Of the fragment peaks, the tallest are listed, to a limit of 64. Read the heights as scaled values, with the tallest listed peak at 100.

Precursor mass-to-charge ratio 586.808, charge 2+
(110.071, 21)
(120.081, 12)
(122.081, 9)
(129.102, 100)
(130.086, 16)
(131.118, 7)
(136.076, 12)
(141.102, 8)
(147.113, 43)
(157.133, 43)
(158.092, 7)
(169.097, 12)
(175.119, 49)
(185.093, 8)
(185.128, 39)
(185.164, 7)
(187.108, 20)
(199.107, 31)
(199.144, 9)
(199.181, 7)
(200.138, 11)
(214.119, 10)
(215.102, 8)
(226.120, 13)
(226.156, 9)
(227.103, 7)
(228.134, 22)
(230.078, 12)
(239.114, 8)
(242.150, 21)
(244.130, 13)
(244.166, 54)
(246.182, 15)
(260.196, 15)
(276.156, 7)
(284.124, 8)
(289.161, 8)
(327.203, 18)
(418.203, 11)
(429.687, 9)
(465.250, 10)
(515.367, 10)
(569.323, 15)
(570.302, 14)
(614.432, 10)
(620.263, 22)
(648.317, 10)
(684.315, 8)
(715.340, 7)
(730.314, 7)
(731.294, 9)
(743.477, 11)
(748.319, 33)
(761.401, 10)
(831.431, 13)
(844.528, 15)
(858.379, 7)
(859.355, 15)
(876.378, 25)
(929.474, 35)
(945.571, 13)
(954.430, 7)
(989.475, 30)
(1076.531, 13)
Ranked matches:
1. KDPALTADDVK - 0.90
PTMs: none | Calculated monoisotopic mass: 1171.6085 Da | Intensity explained: 22% | Backbone bonds with an ion: 5 of 10 | Observed mass: 1171.601 Da
Fragment assignments: 129.102: y1-18, 130.086: y1-17, 147.113: y1, 226.120: b2-18, 227.103: b2-17, 244.130: b2, 246.182: y2, 465.250: y9^2, 648.317: y6, 761.401: y7

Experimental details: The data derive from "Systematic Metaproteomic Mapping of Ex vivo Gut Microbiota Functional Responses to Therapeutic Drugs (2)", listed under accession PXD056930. Conditions of this sample: organism: human gut metagenome; material: feces (ex vivo cultured gut microbiota). The digestion used trypsin. Instrument and fragmentation method: Orbitrap Exploris 480, HCD.